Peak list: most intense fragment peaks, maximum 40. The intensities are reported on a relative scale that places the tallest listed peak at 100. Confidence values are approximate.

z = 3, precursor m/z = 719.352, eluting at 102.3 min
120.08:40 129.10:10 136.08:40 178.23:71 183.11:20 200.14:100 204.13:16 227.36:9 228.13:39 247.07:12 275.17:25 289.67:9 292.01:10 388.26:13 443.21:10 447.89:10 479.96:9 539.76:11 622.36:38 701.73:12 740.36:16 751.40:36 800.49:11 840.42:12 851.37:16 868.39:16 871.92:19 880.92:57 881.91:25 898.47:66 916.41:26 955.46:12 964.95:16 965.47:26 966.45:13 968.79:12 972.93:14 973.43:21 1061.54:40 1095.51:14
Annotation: 204.13 [y2], 275.17 [y3], 388.26 [y4], 622.36 [y6], 751.40 [y7], 898.47 [y8], 1061.54 [y9], 880.92 [y15 2+], 964.95 [y17 2+], 228.13 [b2], 966.45 [b9], 1095.51 [b10], 129.10 [y1-H2O], 871.92 [y15-H2O 2+], 200.14 [a2], 120.08 [immonium F], 136.08 [immonium Y]
Leading candidate: NLPAPGTWEEYFESFLAGK (very high)
Formula: C102H142N22O30
Cleavages seen: 10 of 18
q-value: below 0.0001
Order not fixed by the main ion series: N1-L2, P3-A4, P5-E9, S14-F15, G18-K19

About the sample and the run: enzyme=trypsin. Which instrument and fragmentation? Orbitrap Fusion Lumos and HCD.